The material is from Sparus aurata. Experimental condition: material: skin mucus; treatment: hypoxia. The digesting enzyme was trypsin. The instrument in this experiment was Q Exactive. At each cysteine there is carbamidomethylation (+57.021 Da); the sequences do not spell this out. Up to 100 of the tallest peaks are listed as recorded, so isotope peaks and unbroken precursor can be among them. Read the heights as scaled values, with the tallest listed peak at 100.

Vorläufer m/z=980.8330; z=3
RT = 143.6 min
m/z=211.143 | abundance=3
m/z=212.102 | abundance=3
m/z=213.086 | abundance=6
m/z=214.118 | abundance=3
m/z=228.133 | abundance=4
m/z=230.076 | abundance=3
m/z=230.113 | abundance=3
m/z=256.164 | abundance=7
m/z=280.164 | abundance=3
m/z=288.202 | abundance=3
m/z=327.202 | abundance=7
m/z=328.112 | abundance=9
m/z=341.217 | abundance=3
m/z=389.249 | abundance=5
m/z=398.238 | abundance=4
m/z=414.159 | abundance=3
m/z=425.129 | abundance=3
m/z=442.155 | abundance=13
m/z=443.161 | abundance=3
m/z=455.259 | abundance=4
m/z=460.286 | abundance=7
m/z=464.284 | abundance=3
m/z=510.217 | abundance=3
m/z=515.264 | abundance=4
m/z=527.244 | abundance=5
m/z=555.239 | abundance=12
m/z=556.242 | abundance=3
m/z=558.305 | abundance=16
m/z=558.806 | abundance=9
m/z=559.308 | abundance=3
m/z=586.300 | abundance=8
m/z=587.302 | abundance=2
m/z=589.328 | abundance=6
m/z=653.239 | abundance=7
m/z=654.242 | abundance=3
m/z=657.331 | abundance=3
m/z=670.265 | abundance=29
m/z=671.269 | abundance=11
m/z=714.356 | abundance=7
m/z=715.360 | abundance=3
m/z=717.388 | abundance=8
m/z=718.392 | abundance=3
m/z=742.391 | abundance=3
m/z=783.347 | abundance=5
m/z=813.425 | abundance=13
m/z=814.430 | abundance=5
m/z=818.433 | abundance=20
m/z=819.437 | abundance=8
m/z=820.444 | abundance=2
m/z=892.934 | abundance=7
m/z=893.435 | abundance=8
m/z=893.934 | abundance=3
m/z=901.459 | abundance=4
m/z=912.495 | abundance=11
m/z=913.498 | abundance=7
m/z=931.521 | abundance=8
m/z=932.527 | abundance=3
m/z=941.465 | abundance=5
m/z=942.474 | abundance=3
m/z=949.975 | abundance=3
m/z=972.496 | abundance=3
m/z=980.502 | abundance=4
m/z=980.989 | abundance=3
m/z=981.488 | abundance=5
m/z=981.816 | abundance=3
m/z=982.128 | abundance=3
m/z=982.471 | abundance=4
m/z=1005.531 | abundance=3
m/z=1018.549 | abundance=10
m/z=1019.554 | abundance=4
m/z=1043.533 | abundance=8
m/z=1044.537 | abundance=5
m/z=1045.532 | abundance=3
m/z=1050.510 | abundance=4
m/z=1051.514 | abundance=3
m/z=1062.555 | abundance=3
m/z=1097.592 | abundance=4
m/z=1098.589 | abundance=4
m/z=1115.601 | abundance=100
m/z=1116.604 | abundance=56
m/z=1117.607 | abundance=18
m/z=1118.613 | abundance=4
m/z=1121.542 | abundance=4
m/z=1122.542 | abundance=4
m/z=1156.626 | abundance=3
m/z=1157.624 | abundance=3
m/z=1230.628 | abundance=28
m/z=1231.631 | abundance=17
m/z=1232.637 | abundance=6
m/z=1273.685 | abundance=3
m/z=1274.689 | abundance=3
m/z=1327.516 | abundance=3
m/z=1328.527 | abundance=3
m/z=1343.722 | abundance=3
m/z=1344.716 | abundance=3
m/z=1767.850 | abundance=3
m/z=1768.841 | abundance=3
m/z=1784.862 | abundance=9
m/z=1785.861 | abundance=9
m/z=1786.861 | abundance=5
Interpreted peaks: 288.20 [y2 +LR], 389.25 [y3 +T], 460.29 [y4 +A], 589.33 [y5 +E], 717.39 [y6 +Q], 818.43 [y7 +T], 931.52 [y8 +L], 1018.55 [y9 +S], 1115.60 [y10 +P], 558.31 [y10++], 1230.63 [y11 +D], 1343.72 [y12 +L], 1784.86 [y16], 892.93 [y16++], 256.16 [b3 +AAL], 327.20 [b4 +A], 398.24 [b5 +A], 455.26 [b6 +G], 586.30 [b7 +M], 714.36 [b8 +Q], 813.43 [b9 +V], 912.50 [b10 +V], 1043.53 [b11 +M], 1156.63 [b12 +I], 1097.59 [y10-H2O], 211.14 [IP internal], 212.10 [TQ-H2O internal], 213.09 [PD internal], 228.13 [QV internal], 230.08 [DN internal], 230.11 [TQ internal], 328.11 [PDD internal], 442.16 [PDDN internal], 555.24 [PDDNL internal], 670.27 [PDDNLD internal], 443.16 [PDDN internal isotope], 556.24 [PDDNL internal isotope], 558.81 [y10++ isotope], 559.31 [y10++ 2nd isotope], 587.30 [b7 isotope], 671.27 [PDDNLD internal isotope], 715.36 [b8 isotope], 718.39 [y6 isotope], 814.43 [b9 isotope], 819.44 [y7 isotope], 820.44 [y7 2nd isotope], 893.44 [y16++ isotope], 893.93 [y16++ 2nd isotope], 913.50 [b10 isotope], 932.53 [y8 isotope], 1019.55 [y9 isotope], 1044.54 [b11 isotope], 1045.53 [b11 2nd isotope], 1098.59 [y10-H2O isotope], 1116.60 [y10 isotope], 1117.61 [y10 2nd isotope], 1118.61 [y10 3rd isotope], 1157.62 [b12 isotope], 1231.63 [y11 isotope], 1232.64 [y11 2nd isotope], 1344.72 [y12 isotope], 1785.86 [y16 isotope], 1786.86 [y16 2nd isotope]
Leading candidate: AALAAGMQVVMIPDDNLDPSLTQEATLR - 99%
Modifications: none | Molecular formula: C125H210N34O43S2 | Calculated monoisotopic mass: 2939.4732 Da | Precursor mass error: +1.3 ppm | Explained intensity: 83% | Bonds covered: 21 of 27 | From protein: Pseudouridine-5'-phosphatase (PUDP, A0A671YEZ5) | Protein's organism: Sparus aurata | Measured neutral mass: 2939.477 Da | Order not shown by the fragments: A1-L3, P13-N16, L27-R28